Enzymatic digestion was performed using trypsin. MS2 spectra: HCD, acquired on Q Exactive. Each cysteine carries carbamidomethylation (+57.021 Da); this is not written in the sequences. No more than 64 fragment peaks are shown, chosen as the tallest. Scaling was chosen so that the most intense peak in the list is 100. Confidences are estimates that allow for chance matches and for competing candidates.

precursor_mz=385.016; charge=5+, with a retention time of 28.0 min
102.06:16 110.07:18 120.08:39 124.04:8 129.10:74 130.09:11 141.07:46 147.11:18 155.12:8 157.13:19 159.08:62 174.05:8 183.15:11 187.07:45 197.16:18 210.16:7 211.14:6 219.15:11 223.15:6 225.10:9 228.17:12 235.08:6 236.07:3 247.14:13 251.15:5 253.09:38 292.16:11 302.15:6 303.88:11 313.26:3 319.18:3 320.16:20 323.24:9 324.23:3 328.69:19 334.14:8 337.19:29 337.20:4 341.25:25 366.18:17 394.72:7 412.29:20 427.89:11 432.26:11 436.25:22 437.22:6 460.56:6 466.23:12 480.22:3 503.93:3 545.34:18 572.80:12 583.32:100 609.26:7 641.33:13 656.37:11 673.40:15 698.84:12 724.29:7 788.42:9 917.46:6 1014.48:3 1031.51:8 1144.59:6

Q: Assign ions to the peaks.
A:
y1 +K	147.11
y3 +RE	432.26
y4 +L	545.34
y5 +Q	673.40
y5++	337.20
y6 +D	788.42
y6++	394.72
y7 +E	917.46
y8 +N	1031.51
y9 +L	1144.59
y9++	572.80
y10++ +H	641.33
y10+++	427.89
y11++ +D	698.84
y11+++	466.23
y12+++ +I	503.93
b2 +KV	228.17
b3 +L	341.25
b4 +A	412.29
y1-H2O	129.10
y1-NH3	130.09
y5-NH3	656.37
y5-NH3++	328.69
y8-NH3	1014.48
b2-H2O	210.16
b2-NH3	211.14
b3-H2O	323.24
b3-NH3	324.23
a3	313.26
internal IDH	366.18
internal AIDH	437.22
internal DHLN	480.22
E immonium	102.06
H immonium	110.07

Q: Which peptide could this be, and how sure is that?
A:
1. KVLAIDHLNEDQLREK (prob. 0.99)

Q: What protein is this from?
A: Troponin T, cardiac muscle (TNNT2, P45379), residues 227 to 242.